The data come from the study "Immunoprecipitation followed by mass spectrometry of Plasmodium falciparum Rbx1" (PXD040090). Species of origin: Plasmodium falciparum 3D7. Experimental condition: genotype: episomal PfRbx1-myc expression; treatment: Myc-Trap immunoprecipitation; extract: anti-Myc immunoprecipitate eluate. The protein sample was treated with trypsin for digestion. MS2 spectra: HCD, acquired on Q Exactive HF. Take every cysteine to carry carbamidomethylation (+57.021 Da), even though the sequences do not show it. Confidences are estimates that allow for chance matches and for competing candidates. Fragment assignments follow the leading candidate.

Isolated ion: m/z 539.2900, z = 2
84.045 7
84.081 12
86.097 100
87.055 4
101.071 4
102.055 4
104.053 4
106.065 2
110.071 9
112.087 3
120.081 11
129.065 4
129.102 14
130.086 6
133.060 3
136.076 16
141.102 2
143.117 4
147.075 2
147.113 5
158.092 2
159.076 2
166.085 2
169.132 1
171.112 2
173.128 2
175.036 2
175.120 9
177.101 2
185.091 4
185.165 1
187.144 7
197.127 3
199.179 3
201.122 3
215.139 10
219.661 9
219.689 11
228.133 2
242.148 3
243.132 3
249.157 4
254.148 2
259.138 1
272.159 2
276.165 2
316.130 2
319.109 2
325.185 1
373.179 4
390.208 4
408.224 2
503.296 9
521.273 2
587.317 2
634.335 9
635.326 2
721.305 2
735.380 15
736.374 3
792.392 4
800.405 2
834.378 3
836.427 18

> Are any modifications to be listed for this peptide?
No.

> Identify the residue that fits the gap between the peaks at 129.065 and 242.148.
Observed 113.083, residue mass 113.084, matched to leucine or isoleucine (L/I).

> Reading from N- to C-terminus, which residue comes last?
R, that is, arginine.

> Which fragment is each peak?
175.120 [y1 +R] | 276.165 [y2 +T] | 390.208 [y3 +N] | 503.296 [y4 +L] | 634.335 [y5 +M] | 735.380 [y6 +T] | 836.427 [y7 +T] | 129.065 [b2 +AG] | 242.148 [b3 +I] | 158.092 [y1-NH3] | 259.138 [y2-NH3] | 373.179 [y3-NH3] | 325.185 [b4-H2O] | 101.071 [a2] | 143.117 [int(GI-CO)] | 171.112 [int(GI)] | 187.144 [int(IT-CO)] | 197.127 [int(IT-H2O)] | 215.139 [int(IT)] | 228.133 [int(LN)] | 254.148 [int(GIT-H2O)] | 272.159 [int(GIT)] | 86.097 [imm L/I] | 87.055 [imm N] | 104.053 [imm M] | 112.087 [imm R-NH3]

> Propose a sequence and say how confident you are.
AGITTMLNTR
Estimated probability: 0.99

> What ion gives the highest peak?
That peak, m/z 86.097, is imm L/I: the immonium ion of leucine or isoleucine.